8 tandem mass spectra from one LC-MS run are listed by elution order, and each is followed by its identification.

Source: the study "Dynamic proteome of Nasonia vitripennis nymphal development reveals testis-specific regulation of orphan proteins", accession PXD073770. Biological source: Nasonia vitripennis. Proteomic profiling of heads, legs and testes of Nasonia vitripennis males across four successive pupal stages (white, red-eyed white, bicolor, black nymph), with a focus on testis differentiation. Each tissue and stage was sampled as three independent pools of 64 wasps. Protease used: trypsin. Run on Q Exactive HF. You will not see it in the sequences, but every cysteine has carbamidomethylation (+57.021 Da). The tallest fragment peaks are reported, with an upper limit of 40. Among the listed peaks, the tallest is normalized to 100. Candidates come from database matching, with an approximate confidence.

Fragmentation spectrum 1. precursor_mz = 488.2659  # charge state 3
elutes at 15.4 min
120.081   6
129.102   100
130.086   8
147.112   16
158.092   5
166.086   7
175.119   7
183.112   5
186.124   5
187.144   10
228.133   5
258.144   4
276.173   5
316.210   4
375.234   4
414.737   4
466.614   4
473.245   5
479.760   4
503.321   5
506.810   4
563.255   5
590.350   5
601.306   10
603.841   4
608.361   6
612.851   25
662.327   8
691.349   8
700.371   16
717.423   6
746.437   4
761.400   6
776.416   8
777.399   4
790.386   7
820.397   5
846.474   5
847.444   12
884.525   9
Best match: KINVSTDDSEVKK
Confidence: 90%
Other possibilities: n/a
Calculated mass: 1461.7675 Da | Precursor mass error: +5.7 ppm | From protein: Pre-mRNA processing factor 4 (PRP4)-like domain-containing protein (100113818, A0A7M7LJN5) | Species: Nasonia vitripennis | Residues the ladder does not order: K1-T6, E10-K12
Fragment matches: y1-H2O (129.102); y1-NH3 (130.086); y1 (147.112); y4 (503.321); y5 (590.350); y7 (820.397)

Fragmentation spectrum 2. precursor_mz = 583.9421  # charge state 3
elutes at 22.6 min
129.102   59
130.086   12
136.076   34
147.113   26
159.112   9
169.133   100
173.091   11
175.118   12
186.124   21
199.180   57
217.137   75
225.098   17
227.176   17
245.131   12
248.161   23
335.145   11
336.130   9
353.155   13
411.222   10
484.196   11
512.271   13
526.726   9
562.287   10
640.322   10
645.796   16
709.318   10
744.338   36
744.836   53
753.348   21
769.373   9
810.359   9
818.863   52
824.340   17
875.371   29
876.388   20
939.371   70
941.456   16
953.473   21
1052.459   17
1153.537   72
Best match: LMQSHPDTAEQTYTK
Confidence: 99%
Other possibilities: n/a
Calculated mass: 1748.8039 Da | Precursor mass error: +0.3 ppm | Residues the ladder does not order: Q3-S4, P6-D7, T8-A9
Fragment matches: y1-H2O (129.102); y1-NH3 (130.086); immonium Y (136.076); y1 (147.113); internal TA (173.091); a2 (217.137); internal SH (225.098); b2 (245.131); y2 (248.161); internal QSH-H2O (335.145); internal QSH (353.155); y3 (411.222); internal MQSH (484.196); y4 (512.271); y5 (640.322); y11(2+) (645.796); y13-H2O(2+) (744.338); y13-NH3(2+) (744.836); y13(2+) (753.348); y6 (769.373); y14-NH3(2+) (810.359); y14(2+) (818.863); y8 (941.456); y10 (1153.537)

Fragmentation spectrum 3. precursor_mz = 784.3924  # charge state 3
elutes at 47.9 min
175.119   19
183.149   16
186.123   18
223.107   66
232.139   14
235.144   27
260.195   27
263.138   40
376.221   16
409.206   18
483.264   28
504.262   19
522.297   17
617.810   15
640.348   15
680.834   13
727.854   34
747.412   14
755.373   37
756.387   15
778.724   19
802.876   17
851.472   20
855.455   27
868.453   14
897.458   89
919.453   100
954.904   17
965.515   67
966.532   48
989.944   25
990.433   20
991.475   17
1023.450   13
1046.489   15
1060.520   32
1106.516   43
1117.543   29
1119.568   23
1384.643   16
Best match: RPIVMNADYGKDEDSSEALLK
Confidence: 90%
Other possibilities: n/a
Calculated mass: 2350.1475 Da | Precursor mass error: +3.4 ppm | Residues the ladder does not order: R1-D8, E13-D14, S15-A18, L20-K21
Fragment matches: b3-H2O(2+) (175.119); y2 (260.195); y11(2+) (617.810); b12(2+) (680.834); y13(2+) (727.854); b14(2+) (802.876); b8 (897.458); b18(2+) (989.944); b19(2+) (1046.489); b9 (1060.520); y10 (1106.516); b10 (1117.543)

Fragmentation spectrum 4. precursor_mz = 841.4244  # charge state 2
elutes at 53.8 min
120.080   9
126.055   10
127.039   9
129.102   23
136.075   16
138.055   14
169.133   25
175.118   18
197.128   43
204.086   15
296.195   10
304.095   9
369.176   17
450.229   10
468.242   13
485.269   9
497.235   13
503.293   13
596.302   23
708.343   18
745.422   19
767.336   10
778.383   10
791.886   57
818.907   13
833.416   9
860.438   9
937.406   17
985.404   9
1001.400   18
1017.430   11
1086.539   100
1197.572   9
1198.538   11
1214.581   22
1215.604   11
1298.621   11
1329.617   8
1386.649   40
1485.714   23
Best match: VPVGDQPEDIESQIR
Confidence: 99%
Other possibilities: n/a
Calculated mass: 1680.8319 Da | Precursor mass error: +1.4 ppm | Residues the ladder does not order: P7-E8, I10-E11, S12-I14
Fragment matches: a2 (169.133); y1 (175.118); b2 (197.128); b3 (296.195); internal PVGD (369.176); b5-H2O (450.229); b5 (468.242); internal PVGDQ (497.235); y4 (503.293); b6 (596.302); y6 (745.422); y14(2+) (791.886); y7 (860.438); y9 (1086.539); y10-NH3 (1197.572); y10 (1214.581); y11 (1329.617); y12 (1386.649); y13 (1485.714)

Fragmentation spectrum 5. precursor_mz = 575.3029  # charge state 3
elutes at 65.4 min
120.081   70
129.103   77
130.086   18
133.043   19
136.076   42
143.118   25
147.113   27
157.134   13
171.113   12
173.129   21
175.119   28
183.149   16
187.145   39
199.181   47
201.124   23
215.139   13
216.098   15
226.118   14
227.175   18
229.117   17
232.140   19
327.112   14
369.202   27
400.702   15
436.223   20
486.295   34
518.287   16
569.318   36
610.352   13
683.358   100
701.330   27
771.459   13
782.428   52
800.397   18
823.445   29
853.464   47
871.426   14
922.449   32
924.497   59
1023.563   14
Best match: CPSIATAVAAVNSLHGR
Confidence: 99%
Other possibilities: n/a
Calculated mass: 1722.8835 Da | Precursor mass error: +1.9 ppm | Residues the ladder does not order: C1-A7, S13-L14
Fragment matches: a1 (133.043); internal AV-CO (143.118); internal AV (171.113); internal SI-CO (173.129); y1 (175.119); internal SI (201.124); y2 (232.140); b3-H2O (327.112); y3 (369.202); y5 (569.318); y6 (683.358); b7 (701.330); y7 (782.428); b8 (800.397); y8 (853.464); b9 (871.426); y9 (924.497); y10 (1023.563)

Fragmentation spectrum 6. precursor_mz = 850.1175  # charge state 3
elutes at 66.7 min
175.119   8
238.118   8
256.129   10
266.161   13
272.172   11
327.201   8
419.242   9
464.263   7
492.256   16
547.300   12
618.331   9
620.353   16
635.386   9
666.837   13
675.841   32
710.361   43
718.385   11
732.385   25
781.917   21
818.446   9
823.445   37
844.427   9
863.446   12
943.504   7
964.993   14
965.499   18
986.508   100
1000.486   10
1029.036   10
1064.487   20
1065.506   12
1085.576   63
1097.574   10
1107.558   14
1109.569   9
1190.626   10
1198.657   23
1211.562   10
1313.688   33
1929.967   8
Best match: APSVHKPNFEKDIVYLYQFPR
Confidence: 99%
Other possibilities: n/a
Calculated mass: 2547.3274 Da | Precursor mass error: +1.3 ppm | Residues the ladder does not order: A1-P2, P7-E10
Fragment matches: y1 (175.119); b3-H2O (238.118); b3 (256.129); internal HK (266.161); y2 (272.172); y3 (419.242); a5 (464.263); b5 (492.256); y4 (547.300); b11(2+) (618.331); b6 (620.353); b12-H2O(2+) (666.837); b12(2+) (675.841); y5 (710.361); b13(2+) (732.385); b14(2+) (781.917); y6 (823.445); b15(2+) (863.446); y15(2+) (964.993); y15(2+) iso1 (965.499); y7 (986.508); y16(2+) (1029.036); y8 (1085.576); y17(2+) (1097.574); b10 (1107.558); y19(2+) (1190.626); y9 (1198.657); y10 (1313.688)

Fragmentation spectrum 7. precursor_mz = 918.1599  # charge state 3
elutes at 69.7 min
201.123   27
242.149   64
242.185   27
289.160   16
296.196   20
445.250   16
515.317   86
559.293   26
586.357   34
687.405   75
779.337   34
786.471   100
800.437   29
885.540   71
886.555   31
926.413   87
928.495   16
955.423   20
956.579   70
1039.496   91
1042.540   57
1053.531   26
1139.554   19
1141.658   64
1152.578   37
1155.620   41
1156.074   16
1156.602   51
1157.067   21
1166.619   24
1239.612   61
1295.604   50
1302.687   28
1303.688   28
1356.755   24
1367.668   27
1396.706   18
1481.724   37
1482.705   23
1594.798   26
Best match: ISLKPPGMDNLTESQGQAVVTAPISAK
Confidence: 99%
Other possibilities: n/a
Calculated mass: 2751.4477 Da | Precursor mass error: +3.7 ppm | Residues the ladder does not order: I1-S2, L3-K4, P5-N10, T12-E13, S14-Q15, G16-Q17, P23-A26
Fragment matches: b2 (201.123); internal LK (242.185); b3-H2O (296.196); y5 (515.317); y6 (586.357); y7 (687.405); y8 (786.471); y9 (885.540); y10 (956.579); b10 (1053.531); y12 (1141.658); y23(2+) (1156.074); b11 (1166.619); b26(2+) (1303.688); y14 (1356.755); b13 (1396.706); b15-NH3 (1594.798)
Probable second peptide in the scan: LQINQSIIFCNTTQR, 2+, precursor 918.48. Ions: b2 (242.149); y7 (926.413); y8 (1039.496); y9 (1152.578); y10 (1239.612); y11 (1367.668); y12 (1481.724)

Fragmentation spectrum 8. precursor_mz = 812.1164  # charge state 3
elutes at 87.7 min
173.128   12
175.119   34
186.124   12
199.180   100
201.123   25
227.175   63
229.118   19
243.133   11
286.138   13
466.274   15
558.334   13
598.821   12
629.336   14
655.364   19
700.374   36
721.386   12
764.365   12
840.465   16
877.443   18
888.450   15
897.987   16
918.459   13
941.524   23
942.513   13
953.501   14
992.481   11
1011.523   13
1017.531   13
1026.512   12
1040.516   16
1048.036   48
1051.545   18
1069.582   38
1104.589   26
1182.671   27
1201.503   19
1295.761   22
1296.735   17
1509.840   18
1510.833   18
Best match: LLLGDQDGIDVLLQQLAYYKR
Confidence: 99%
Other possibilities: n/a
Calculated mass: 2433.3268 Da | Precursor mass error: +0.3 ppm | From protein: Beta-catenin-like protein 1 (A0A7M7LM29) | Species: Nasonia vitripennis | Residues the ladder does not order: G4-Q6, G8-I9, Q15-L16, Y19-K20
Fragment matches: y1 (175.119); a2 (199.180); internal ID-CO (201.123); b2 (227.175); internal ID (229.118); internal LGD (286.138); y3 (466.274); y4 (629.336); y5 (700.374); y14(2+) (840.465); y15(2+) (897.987); y7 (941.524); y16-NH3(2+) (953.501); b10 (1040.516); y18(2+) (1048.036); y8 (1069.582); y19(2+) (1104.589); y9 (1182.671); y10 (1295.761); y12 (1509.840); y12 iso1 (1510.833)